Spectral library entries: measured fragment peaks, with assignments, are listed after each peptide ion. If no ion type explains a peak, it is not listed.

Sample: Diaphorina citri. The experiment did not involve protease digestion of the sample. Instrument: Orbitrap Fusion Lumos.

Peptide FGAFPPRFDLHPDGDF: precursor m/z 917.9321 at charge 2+
110.071 20 imm. H
120.081 16 imm. F
166.085 3 y1
185.092 7 internal-PD-CO
205.097 15 b2
213.086 15 internal-PD
235.117 4 internal-HP
251.148 4 internal-LH
270.108 9 internal-PDG
276.133 29 b3
288.082 6 internal-DGD
373.186 4 internal-GAFP
385.134 42 internal-PDGD
453.160 3 y4
532.200 8 y5-H2O
550.213 90 y5
613.304 5 internal-PPRFD
643.325 11 b11++
669.264 4 y6-H2O
687.269 7 y6
706.833 14 y12++
726.392 5 internal-PPRFDL
749.365 15 b13++
777.874 4 b14++
780.358 3 y13++
800.354 7 y7
835.388 17 b15++
844.391 9 y15++
909.419 6 precursor-NH3++
1035.503 54 b9
1148.589 26 b10
1257.651 32 a11
1268.619 3 b11-NH3
1285.645 100 b11
1315.605 6 y11
1412.654 21 y12
Posterior probability: 0.99

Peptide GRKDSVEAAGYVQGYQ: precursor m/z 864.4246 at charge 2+
101.071 10 imm. Q
130.050 27 y1-NH3
136.076 54 imm. Y
147.077 100 y1
193.098 15 internal-GY-CO
221.092 12 internal-GY
228.134 15 internal-VQ
285.157 9 internal-VQG
292.130 9 y2-H2O
293.113 7 y2-NH3
310.140 41 y2
320.161 6 internal-GYV
349.150 26 y3-H2O
367.161 12 y3
391.198 7 internal-YVQ
448.219 5 internal-GYVQ
457.254 19 b4
477.208 18 y4-H2O
478.199 9 y4-NH3
486.248 11 b10++
495.222 18 y4
544.281 6 b5
558.779 5 b11-H2O++
559.267 6 b11-NH3++
567.781 19 b11++
594.296 5 y5
615.355 5 a6
617.314 10 b12++
626.333 4 b6-NH3
643.357 10 b6
681.349 10 b13++
701.354 5 b14-NH3++
709.860 11 b14++
710.357 13 b14++ iso1
744.406 5 a7
772.398 29 b7
815.439 11 a8
843.433 19 b8
855.913 5 precursor-NH3++
886.476 15 a9
914.469 26 b9
943.500 5 a10
971.489 26 b10
1106.560 31 a11
1134.556 45 b11
1205.627 46 a12
1233.624 42 b12
1361.689 25 b13
1390.707 7 a14
1418.703 16 b14
1419.712 22 b14 iso1
1581.763 4 b15
1582.761 6 b15 iso1
Posterior probability: 0.99

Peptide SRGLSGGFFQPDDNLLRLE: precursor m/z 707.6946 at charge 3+
101.071 12 imm. Q
102.055 2 imm. E
120.081 100 imm. F
148.060 3 y1
185.091 3 internal-PD-CO
213.087 4 internal-PD
244.139 1 b2
261.145 4 y2
267.149 3 internal-FF-CO
276.134 14 internal-FQ
295.143 1 internal-FF
328.113 5 internal-PDD
372.692 2 b8-H2O++
381.697 4 b8++
414.245 4 b4
417.245 13 y3
442.156 4 internal-PDDN
446.228 2 b9-H2O++
455.230 3 b9++
501.278 3 b5
530.329 17 y4
533.780 3 y9-H2O++
534.272 4 y9-NH3++
542.785 30 y9++
555.240 3 internal-PDDNL
558.303 3 b6
587.329 2 a7
597.809 10 y10-H2O++
615.320 21 b7
643.414 6 y5
734.395 22 a8
745.363 1 b8-NH3
757.457 14 y6
762.389 78 b8
796.371 2 b15++
872.484 16 y7
881.462 14 a9
909.457 24 b9
930.974 3 b17++
931.474 4 b17++ iso1
970.490 1 y8-NH3
987.509 12 y8
1009.523 12 a10
1037.516 26 b10
1066.556 3 y9-H2O
1084.563 86 y9
1195.592 7 y10-NH3
1212.625 2 y10
Posterior probability: 0.99

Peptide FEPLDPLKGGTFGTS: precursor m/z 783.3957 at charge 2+
102.055 1 imm. E
106.050 2 y1
120.081 27 imm. F
131.081 2 internal-GT-CO
159.076 7 internal-GT
183.149 45 internal-PL-CO
189.087 4 y2-H2O
207.097 12 y2
211.144 28 internal-PL
246.108 7 y3-H2O
249.123 42 a2
264.118 2 y3
277.118 27 b2
306.144 3 internal-GTF
326.171 100 internal-PLD
339.238 10 internal-PLK
363.166 2 internal-GGTF
374.171 5 b3
393.176 5 y4-H2O
396.263 1 internal-PLKG
411.186 2 y4
423.223 3 internal-PLDP
454.267 3 internal-DPLK
459.260 2 a4
473.752 1 y10-H2O++
482.758 2 y10++
487.254 2 b4
531.267 2 y11-H2O++
536.308 10 internal-PLDPL
554.330 5 internal-PLKGGT
602.281 3 b5
608.267 3 y7-H2O
626.276 3 y7
636.335 13 y13-H2O++
645.340 24 y13++
664.403 7 internal-PLDPLK
736.363 2 y8-H2O
754.373 14 y8
867.460 4 y9
946.499 17 y10-H2O
964.509 81 y10
1061.525 7 y11-H2O
1079.536 36 y11
1155.593 2 b11
1192.620 8 y12
1271.661 3 y13-H2O
1289.673 21 y13
Posterior probability: 0.99